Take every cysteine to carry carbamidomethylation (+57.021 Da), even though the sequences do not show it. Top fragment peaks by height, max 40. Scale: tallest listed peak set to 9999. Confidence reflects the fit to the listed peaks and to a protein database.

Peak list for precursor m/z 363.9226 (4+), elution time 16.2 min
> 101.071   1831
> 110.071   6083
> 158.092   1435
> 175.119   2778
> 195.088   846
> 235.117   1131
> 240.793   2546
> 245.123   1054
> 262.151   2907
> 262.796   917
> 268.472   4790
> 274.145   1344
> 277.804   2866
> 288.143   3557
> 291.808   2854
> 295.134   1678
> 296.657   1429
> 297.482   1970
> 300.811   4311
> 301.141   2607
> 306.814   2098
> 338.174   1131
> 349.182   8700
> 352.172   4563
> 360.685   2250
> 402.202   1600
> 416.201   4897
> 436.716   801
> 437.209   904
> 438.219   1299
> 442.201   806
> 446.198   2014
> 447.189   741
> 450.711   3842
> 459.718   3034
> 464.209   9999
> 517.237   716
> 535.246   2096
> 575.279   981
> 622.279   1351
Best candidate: HGSRHQQSADSSR (near certain, 99%)
Mods: none
Formula: C55H89N25O22
Bonds covered: 10 of 12
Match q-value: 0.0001
Taxon: Homo sapiens
Precursor neutral mass: 1451.661 Da
Fragment annotation:
175.119  y1+
262.151  y2+
349.182  y3+
464.209  y4+
535.246  y5+
622.279  y6+
195.088  b2+
438.219  b4+
575.279  b5+
288.143  b5++
352.172  b6++
235.117  b6+++
416.201  b7++
277.804  b7+++
459.718  b8++
306.814  b8+++
158.092  y1-NH3+
245.123  y2-NH3+
446.198  y4-H2O+
517.237  y5-H2O+
450.711  b8-H2O++
101.071  Imm-Q
110.071  Imm-H

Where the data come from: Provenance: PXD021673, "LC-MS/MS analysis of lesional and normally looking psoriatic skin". Organism: Homo sapiens. Conditions of this sample: material: healthy skin; clinical group: healthy volunteer. enzyme=trypsin. Peptides were fragmented with HCD and the spectra were recorded on Q Exactive.